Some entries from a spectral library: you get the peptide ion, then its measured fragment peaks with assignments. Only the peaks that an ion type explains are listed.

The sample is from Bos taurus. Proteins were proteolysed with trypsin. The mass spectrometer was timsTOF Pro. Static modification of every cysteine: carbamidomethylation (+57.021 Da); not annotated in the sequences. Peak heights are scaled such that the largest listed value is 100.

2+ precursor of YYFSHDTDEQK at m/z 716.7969
	(299.139) 25 a(2)
	(327.131) 11 b(2)
	(480.202) 6 y(8) 2+
	(553.737) 33 y(9) 2+
	(634.737) 5 b(10)-H2O 2+
	(735.303) 21 y(6)
	(872.364) 11 y(7)
	(914.365) 6 b(7)
	(959.397) 11 y(8)
	(1106.465) 20 y(9)
	(1432.589) 100 prec
Assignment confidence: 99%

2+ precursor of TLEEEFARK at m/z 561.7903
	(326.168) 7 b(3)-H2O
	(446.220) 7 y(7)-NH3 2+
	(454.720) 8 y(7) 2+
	(521.316) 23 y(4)
	(553.281) 7 prec-NH3 2+
	(632.353) 6 y(5)-H2O
	(650.366) 21 y(5)
	(779.400) 62 y(6)
	(890.417) 25 y(7)-H2O
	(908.439) 100 y(7)
	(1021.529) 30 y(8)
Assignment confidence: 99%

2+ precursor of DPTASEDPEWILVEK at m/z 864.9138
	(276.154) 27 y(2)
	(296.123) 40 b(3)-H2O
	(367.158) 88 b(4)-H2O
	(385.171) 27 b(4)
	(472.199) 94 b(5)
	(488.307) 39 y(4)
	(583.229) 79 b(6)-H2O
	(601.234) 41 b(6)
	(716.269) 60 b(7)
	(855.908) 53 prec-H2O 2+
	(916.510) 36 y(7)
	(1013.553) 71 y(8)
	(1128.586) 91 y(9)
	(1257.624) 100 y(10)
	(1344.669) 63 y(11)
	(1415.695) 47 y(12)
Assignment confidence: 99%